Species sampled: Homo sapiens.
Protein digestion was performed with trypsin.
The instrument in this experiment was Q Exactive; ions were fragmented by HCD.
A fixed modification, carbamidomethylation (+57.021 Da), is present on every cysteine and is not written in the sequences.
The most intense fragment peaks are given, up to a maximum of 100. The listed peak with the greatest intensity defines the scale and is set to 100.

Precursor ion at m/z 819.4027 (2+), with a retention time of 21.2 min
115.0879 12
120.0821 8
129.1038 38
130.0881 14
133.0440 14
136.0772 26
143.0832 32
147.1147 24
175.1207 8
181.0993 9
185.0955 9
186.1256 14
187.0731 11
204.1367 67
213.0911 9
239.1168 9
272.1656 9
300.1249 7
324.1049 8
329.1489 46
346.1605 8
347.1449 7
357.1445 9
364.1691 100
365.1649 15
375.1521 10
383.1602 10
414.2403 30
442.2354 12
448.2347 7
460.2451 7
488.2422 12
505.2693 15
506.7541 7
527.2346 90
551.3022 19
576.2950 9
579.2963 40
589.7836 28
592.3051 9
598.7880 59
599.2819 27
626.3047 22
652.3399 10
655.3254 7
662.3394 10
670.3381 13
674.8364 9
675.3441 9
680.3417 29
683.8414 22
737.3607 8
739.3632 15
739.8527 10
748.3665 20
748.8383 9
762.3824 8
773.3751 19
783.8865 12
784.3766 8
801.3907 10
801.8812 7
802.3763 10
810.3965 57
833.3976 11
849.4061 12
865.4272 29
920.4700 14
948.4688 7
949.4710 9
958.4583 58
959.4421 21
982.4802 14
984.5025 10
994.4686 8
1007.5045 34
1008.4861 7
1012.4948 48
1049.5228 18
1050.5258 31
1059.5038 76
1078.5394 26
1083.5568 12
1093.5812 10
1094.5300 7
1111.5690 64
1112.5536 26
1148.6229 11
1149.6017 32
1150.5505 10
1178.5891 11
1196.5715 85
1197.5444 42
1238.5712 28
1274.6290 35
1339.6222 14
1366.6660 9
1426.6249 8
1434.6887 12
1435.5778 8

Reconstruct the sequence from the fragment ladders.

The precursor, m/z 819.4027 with charge state 2+, has neutral mass 1636.791 Da.

The y ladder begins at 19.018 (water plus a proton) and is read from the C-terminus:
y1 147.1147: +128.0969 = K
y2 204.1367: +57.0220 = G
y3 364.1691: +160.0324 = C(+57.02)
y4 527.2346: +163.0655 = Y
y5 626.3047: +99.0701 = V
y6 773.3751: +147.0704 = F
y8 958.4583: +185.0832 = a gap that could be A + N, or G + Q
y9 1059.5038: +101.0455 = T
y10 1196.5715: +137.0677 = H
y12 1366.6660: +170.0945 = a gap that could be A + V, or G + L/I
Between the last y ion and the whole peptide (MH+): 271.13 = a gap that could be D + R

Series: b; read from: N-terminus; start: a proton (1.007):
b2 143.0832: +142.0759 = perhaps A + A
b 329.1489: +186.0657 = a gap that could be W, or A + D, or E + G
b 442.2354: +113.0865 = L/I
b 579.2963: +137.0609 = H
b 680.3417: +101.0454 = T
b 737.3607: +57.0190 = G
b 865.4272: +128.0665 = Q
b 1012.4948: +147.0676 = F
b 1111.5690: +99.0742 = V
b 1274.6290: +163.0600 = Y
From the end of the b ladder to the whole peptide (MH+, less water): 345.16 = an unread stretch

From b 143.0832, y 1366.6660 and the neutral mass: 129.06 = E
From b 329.1489, y 1366.6660 and the neutral mass: 57.01 = G

Partial sequence: {142.0759}EGLHTGQFVYCGK. L stands for leucine or isoleucine, which have the same mass.

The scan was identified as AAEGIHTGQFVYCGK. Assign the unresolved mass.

- AA: calculated 142.074, observed 142.0759
The whole peptide comes to 1636.767 Da, against 1636.791 measured.

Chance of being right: 99%
Identified fragments: 115.0879 a2; 120.0821 immonium F; 129.1038 y1-H2O; 130.0881 y1-NH3; 133.0440 immonium C(cam); 136.0772 immonium Y; 143.0832 b2; 147.1147 y1; 186.1256 y2-H2O; 187.0731 int. EG; 204.1367 y2; 239.1168 int. HT; 324.1049 int. YC; 329.1489 b4; 346.1605 y3-H2O; 347.1449 y3-NH3; 364.1691 y3; 414.2403 a5; 442.2354 b5; 506.7541 b10++; 527.2346 y4; 551.3022 a6; 579.2963 b6; 589.7836 y10-H2O++; 598.7880 y10++; 626.3047 y5; 655.3254 y11++; 662.3394 b7-H2O; 674.8364 y12-H2O++; 675.3441 y12-H2O++ isotope; 680.3417 b7; 683.8414 y12++; 737.3607 b8; 739.3632 y13-H2O++; 739.8527 y13-NH3++; 748.3665 y13++; 773.3751 y6; 783.8865 y14++; 810.3965 prec-H2O++; 865.4272 b9; 958.4583 y8; 984.5025 a10; 1012.4948 b10; 1059.5038 y9; 1094.5300 b11-NH3; 1111.5690 b11; 1196.5715 y10; 1274.6290 b12; 1366.6660 y12